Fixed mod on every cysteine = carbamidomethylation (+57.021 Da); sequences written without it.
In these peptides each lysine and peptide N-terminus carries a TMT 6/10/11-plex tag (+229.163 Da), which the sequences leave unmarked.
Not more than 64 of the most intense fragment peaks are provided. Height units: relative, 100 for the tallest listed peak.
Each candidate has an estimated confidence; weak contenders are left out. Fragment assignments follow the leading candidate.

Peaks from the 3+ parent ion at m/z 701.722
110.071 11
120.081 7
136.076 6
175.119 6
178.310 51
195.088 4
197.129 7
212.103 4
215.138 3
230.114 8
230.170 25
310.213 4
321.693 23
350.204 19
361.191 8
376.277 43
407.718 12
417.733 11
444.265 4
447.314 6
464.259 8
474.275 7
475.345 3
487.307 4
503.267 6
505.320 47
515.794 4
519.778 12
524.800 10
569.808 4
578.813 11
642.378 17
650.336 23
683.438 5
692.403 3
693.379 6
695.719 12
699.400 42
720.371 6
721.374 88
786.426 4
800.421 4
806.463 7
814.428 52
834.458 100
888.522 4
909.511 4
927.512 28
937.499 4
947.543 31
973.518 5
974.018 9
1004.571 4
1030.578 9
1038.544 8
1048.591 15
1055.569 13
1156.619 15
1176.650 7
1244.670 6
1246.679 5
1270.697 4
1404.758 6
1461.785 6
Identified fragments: immonium H = 110.071, immonium F = 120.081, internal GH = 195.088, internal LT-H2O = 197.129, internal TQ-H2O = 212.103, internal LT = 215.138, internal TQ = 230.114, cleaved tag = 230.170, y3 2+ = 321.693, y4 2+ = 350.204, y1 = 376.277, y5 2+ = 407.718, y6 2+ = 464.259, y2-H2O = 487.307, b3 = 503.267, y2 = 505.320, y7-NH3 2+ = 519.778, y8-H2O 2+ = 569.808, y8 2+ = 578.813, y3 = 642.378, b4 = 650.336, a5 = 693.379, p-H2O 3+ = 695.719, y4 = 699.400, b5 = 721.374, a6 = 806.463, y5 = 814.428, b6 = 834.458, y6 = 927.512, b7 = 947.543, b8-H2O = 1030.578, y7-NH3 = 1038.544, b8 = 1048.591, y7 = 1055.569, y8 = 1156.619, b9 = 1176.650, b11 = 1404.758, b12 = 1461.785
Peptide candidates:
1. GESFALLTQLDGHEK (99%)
Chemical formula: C88[13C]8H153N21[15N]2O29
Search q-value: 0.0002
Observed mass: 2102.144 Da

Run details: Taxon: Arabidopsis thaliana. Experimental condition: strain: Col-4; material: seedlings; genotype: wild type; medium: half-strength Murashige and Skoog, 1% sucrose, agar; fraction: 5. Protein digestion was performed with trypsin. Spectra were recorded on Orbitrap Fusion Lumos using HCD fragmentation.